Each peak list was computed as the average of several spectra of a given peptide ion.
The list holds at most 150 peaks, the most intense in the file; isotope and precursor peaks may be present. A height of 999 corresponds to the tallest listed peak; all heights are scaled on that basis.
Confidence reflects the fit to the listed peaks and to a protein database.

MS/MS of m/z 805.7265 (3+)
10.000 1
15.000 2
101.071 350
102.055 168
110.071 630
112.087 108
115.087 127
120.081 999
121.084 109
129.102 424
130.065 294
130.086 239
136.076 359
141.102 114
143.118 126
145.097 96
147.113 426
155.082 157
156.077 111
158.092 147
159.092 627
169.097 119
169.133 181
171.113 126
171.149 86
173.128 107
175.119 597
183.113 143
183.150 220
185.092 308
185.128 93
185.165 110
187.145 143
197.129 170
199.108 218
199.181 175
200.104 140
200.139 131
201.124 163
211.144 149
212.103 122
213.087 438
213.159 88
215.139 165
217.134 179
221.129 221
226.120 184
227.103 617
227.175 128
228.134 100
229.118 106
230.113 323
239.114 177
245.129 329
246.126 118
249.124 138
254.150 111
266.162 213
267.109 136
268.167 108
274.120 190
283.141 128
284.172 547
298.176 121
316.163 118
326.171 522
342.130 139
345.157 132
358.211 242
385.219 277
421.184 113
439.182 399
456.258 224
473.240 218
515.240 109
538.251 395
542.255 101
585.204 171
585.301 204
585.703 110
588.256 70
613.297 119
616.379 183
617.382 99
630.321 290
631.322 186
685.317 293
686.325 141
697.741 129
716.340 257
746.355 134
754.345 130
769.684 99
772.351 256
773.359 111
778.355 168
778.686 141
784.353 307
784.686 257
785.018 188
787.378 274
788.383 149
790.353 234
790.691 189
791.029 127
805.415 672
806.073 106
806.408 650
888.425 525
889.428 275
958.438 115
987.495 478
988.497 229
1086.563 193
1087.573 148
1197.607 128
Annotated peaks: 120.08 (immonium F), 110.07 (immonium H), 159.09 (immonium W), 284.17 (y2), 888.43 (y8), 326.17 (internal PEV), 987.50 (y9), 213.09 (b2), 147.11 (y1), 129.10 (y1-H2O), 439.18 (b4), 538.25 (b5), 101.07 (immonium Q), 185.09 (a2), 685.32 (b6), 385.22 (y3), 889.43 (y8 13C), 787.38 (y7), 716.34 (y6), 772.35 (b7), 130.09 (y1-NH3), 988.50 (y9 13C), 456.26 (y4), 473.24 (internal PEVF), 266.16 (y2-H2O), 585.30 (y5), 1086.56 (y10), 102.06 (immonium E), 788.38 (y7 13C), 1087.57 (y10 13C), 686.33 (b6 13C), 342.13 (internal DPE), 746.36 (internal PEVFSW), 345.16 (internal SWA), 754.35 (b7-H2O), 958.44 (b8), 421.18 (internal FSW), 773.36 (b7 13C), 121.08 (immonium F 13C)
Assignment: PDPEVFSWAATQVVTAMEATHK
Conf.: almost certain, 99%
Chemical formula: C108H163N27O34S; Calculated monoisotopic mass: 2414.1576 Da; Source protein: Xylose isomerase (xylA, P00944); Species: Escherichia coli; Order not shown by the fragments: P1-D2, P3-E4, A9-Q12

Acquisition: Organism: Escherichia coli. Precursor fragmentation: HCD.